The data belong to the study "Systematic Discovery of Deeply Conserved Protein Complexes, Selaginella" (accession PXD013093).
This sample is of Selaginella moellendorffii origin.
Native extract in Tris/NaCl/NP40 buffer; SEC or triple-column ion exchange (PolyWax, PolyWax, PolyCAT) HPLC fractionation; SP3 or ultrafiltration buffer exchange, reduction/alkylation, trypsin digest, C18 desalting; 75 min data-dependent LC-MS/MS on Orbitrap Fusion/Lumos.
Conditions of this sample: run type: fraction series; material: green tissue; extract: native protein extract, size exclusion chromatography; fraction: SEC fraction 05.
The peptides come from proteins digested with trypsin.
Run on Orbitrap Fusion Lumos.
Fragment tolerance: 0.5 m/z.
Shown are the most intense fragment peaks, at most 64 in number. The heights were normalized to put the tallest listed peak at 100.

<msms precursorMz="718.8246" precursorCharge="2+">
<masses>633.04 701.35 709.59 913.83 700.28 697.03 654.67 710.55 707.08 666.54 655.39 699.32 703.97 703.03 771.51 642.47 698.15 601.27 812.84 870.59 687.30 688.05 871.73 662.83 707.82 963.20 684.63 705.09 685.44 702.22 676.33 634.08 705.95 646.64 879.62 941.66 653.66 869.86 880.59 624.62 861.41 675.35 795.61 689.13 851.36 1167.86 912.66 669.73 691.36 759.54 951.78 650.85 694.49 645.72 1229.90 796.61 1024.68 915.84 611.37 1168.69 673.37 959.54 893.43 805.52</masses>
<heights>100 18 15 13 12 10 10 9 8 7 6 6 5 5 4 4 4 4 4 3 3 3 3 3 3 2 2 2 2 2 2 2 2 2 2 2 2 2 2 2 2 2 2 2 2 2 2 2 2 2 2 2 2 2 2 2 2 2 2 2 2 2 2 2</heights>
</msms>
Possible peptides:
- GDPPEAVEYQGM[+15.9949]K - 0.80
Observed mass: 1435.635 Da
Ion assignments: y11++ at 633.04, y5+ at 642.47, b7+ at 666.54, y6+ at 771.51, y7+ at 870.59, y8+ at 941.66